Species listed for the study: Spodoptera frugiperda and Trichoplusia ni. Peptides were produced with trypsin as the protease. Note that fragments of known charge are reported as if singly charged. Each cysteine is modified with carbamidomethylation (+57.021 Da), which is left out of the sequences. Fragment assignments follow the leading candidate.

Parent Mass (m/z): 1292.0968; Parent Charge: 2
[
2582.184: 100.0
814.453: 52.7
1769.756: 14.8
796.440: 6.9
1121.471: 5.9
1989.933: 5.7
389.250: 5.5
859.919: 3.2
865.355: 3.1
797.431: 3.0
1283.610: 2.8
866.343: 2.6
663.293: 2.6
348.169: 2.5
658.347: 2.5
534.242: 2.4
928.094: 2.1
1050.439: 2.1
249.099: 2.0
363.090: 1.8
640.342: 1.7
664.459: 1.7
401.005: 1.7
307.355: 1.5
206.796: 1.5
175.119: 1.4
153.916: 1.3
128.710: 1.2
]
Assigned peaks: 175.119 -> y1, 389.250 -> y3, 814.453 -> y7, 658.347 -> y12²⁺, 859.919 -> y16²⁺, 249.099 -> b2, 348.169 -> b3, 534.242 -> b4, 663.293 -> b5, 865.355 -> b7, 1050.439 -> b9, 1121.471 -> b10, 1769.756 -> b16, 796.440 -> y7-H2O, 797.431 -> y7-NH3, 1283.610 -> p-NH3²⁺, 640.342 -> int. PRGDTL
Candidates:
1. (-17.03)-QHVWESDANAFSVAEDPRGDTLR (99%)
Modifications: cyclisation to pyroglutamate on the N-terminus
Molecular formula: C111H163N33O39
Theoretical neutral mass: 2582.1786 Da
Precursor mass error: +0.2 ppm
Backbone bonds with an ion: 11 of 22
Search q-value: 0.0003
Protein match: Endoplasmin (LOC113506484, A0A7E5WWA9)
Location: 225-247
Precursor neutral mass: 2582.179 Da